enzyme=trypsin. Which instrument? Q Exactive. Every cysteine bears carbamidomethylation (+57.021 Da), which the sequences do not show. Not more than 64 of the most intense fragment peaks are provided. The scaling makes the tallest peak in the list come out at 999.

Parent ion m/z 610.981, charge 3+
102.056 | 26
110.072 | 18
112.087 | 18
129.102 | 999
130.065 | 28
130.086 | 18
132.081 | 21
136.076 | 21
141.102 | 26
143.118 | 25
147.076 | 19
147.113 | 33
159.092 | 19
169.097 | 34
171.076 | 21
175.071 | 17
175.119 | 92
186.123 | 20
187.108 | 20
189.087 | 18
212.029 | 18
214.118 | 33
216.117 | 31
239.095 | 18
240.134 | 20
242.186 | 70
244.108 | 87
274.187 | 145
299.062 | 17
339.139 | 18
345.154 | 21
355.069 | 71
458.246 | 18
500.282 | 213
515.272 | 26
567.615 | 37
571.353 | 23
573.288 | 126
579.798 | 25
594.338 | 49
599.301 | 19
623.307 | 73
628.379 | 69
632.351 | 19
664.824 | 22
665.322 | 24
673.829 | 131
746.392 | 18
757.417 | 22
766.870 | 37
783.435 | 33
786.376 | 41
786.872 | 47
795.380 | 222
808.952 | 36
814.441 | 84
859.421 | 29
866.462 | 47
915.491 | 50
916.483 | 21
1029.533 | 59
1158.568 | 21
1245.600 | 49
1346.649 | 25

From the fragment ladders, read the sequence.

Precursor record: m/z 610.981 | charge 3+ | neutral mass 1829.921 Da.

y fragments, read from the C-terminus, starting with one water and one proton (19.018):
y1 175.119: +156.101 = R
y2 274.187: +99.068 = V
y4 500.282: +226.095 = tentatively E + P, order unknown
y5 628.379: +128.097 = K
y6 757.417: +129.038 = E
y7 814.441: +57.024 = G
y8 915.491: +101.050 = T
y9 1029.533: +114.042 = N
y10 1158.568: +129.035 = E
y11 1245.600: +87.032 = S
y12 1346.649: +101.049 = T
Gap between the last y ion and the whole peptide (MH+): 484.28 = a gap, left open

These singly charged ions give only part of the sequence: <gap 484.28>TSENTGEK<gap 226.095>VR.

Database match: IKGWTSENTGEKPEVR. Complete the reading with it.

IKGW accounts for the 484.28 gap (calc. 484.280).
PE accounts for the 226.095 gap (calc. 226.095).
Whole peptide: calculated 1829.927 Da, measured 1829.921.

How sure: almost certain, 99%
Peak labels: 102.056: E immonium, 112.087: R-17 immonium, 141.102: b3-18(2+), 159.092: W immonium, 171.076: internal TS-18, 175.119: y1, 186.123: internal KG, 189.087: internal TS, 242.186: b2, 244.108: internal GW, 274.187: y2, 345.154: internal GWT, 458.246: y8(2+), 500.282: y4, 515.272: y9(2+), 573.288: y15(3+), 579.798: y10(2+), 623.307: y11(2+), 628.379: y5, 664.824: y12-18(2+), 665.322: y12-17(2+), 673.829: y12(2+), 757.417: y6, 766.870: y13(2+), 786.376: y14-18(2+), 786.872: y14-17(2+), 795.380: y14(2+), 814.441: y7, 859.421: y15(2+), 915.491: y8, 1029.533: y9, 1158.568: y10, 1245.600: y11, 1346.649: y12